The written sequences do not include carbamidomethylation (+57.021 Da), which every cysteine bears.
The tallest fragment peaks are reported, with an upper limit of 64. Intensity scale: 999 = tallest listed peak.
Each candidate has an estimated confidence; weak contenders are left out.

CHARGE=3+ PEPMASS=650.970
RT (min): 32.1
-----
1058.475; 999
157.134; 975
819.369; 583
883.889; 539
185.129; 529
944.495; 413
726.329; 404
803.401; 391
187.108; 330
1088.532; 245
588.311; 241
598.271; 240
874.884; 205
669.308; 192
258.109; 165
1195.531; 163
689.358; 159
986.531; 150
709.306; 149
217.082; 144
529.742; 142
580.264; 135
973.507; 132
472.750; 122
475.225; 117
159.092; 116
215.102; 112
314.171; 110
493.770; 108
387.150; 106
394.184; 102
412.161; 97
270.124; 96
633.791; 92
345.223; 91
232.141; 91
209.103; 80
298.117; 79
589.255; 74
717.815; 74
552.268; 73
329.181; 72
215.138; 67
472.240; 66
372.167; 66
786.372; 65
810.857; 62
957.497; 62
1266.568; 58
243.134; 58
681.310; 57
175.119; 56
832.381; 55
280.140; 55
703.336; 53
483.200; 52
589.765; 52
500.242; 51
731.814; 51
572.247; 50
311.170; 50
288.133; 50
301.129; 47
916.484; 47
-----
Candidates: {"ALEWNAAHPEEDNEIGR": "99%"}
Modified residues: none; Chemical formula: C83H123N25O30; Explained intensity: 61%; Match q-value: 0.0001; Protein's organism: Psylliodes chrysocephalus; Neutral mass: 1949.888 Da; Order not shown by the fragments: A1-L2, P9-E10, N13-E14
What each peak is:
157.134: a2
159.092: imm W
175.119: y1
185.129: b2
209.103: internal AH
215.138: internal LE-CO
232.141: y2
243.134: internal LE
280.140: internal AAH
301.129: internal WN
314.171: b3
345.223: y3
372.167: internal WNA
394.184: internal NAAH
529.742: y9++
588.311: y5
598.271: y10++
633.791: y11++
669.308: y12++
703.336: y6
717.815: y13-NH3++
726.329: y13++
810.857: y14-NH3++
819.369: y14++
832.381: y7
874.884: y15-H2O++
883.889: y15++
1058.475: y9
1195.531: y10
1266.568: y11

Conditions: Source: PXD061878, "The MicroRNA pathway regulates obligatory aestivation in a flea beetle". The sample is from Psylliodes chrysocephalus. Recorded for this sample: material: whole body, adult females (pool of 4). The digesting enzyme was trypsin. MS2 spectra: HCD, acquired on Q Exactive.